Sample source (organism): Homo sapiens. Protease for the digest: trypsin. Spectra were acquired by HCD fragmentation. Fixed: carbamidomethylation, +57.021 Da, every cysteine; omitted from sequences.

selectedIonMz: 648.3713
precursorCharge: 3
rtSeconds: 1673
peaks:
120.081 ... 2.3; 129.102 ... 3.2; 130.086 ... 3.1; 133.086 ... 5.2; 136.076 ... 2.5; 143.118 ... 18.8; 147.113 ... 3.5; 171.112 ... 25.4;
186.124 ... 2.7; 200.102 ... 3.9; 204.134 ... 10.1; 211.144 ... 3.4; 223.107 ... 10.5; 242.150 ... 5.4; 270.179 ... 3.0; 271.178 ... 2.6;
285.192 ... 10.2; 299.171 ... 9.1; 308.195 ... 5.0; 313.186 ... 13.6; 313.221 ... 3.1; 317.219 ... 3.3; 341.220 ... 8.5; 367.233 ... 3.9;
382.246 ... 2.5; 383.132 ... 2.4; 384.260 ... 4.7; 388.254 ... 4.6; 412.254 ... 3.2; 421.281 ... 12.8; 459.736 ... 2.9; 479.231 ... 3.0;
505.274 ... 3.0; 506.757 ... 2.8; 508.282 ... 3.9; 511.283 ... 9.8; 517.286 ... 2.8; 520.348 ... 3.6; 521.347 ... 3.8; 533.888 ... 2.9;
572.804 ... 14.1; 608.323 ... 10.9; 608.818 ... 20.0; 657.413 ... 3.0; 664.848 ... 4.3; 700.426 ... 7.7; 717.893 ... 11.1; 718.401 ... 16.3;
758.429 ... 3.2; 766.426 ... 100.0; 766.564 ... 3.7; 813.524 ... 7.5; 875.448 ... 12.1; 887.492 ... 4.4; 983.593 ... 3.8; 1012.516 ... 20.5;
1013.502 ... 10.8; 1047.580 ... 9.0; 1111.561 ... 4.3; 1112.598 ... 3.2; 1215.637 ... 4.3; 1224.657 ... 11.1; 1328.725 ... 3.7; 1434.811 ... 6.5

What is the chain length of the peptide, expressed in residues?
20 residues in total.

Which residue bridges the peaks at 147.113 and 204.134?
The step is 57.021; glycine (G) has residue mass 57.021 and matches it.

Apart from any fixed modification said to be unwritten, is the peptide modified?
Yes. Modification entry: deamidation on Q16.

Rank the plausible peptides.
VAAGLPPILVHTDAAQ(deam)ALGK, firm

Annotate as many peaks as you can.
129.102 [y1-H2O]; 130.086 [y1-NH3]; 143.118 [a2]; 147.113 [y1]; 171.112 [b2]; 186.124 [y2-H2O]; 200.102 [int(AAG)]; 204.134 [y2]; 211.144 [int(LP)]; 242.150 [b3]; 271.178 [a4]; 299.171 [b4]; 308.195 [int(LPP)]; 313.186 [int(AAGL)]; 317.219 [y3]; 384.260 [a5]; 388.254 [y4]; 412.254 [b5]; 421.281 [int(LPPI)]; 506.757 [y10++]; 520.348 [int(PPILV)]; 717.893 [y14++]; 718.401 [y14++ isotope]; 766.426 [y15++]; 875.448 [y9]; 1012.516 [y10]; 1111.561 [y11]; 1224.657 [y12]; 1434.811 [y14]

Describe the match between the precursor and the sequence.
Theoretical m/z 648.3702; mass error +1.7 ppm.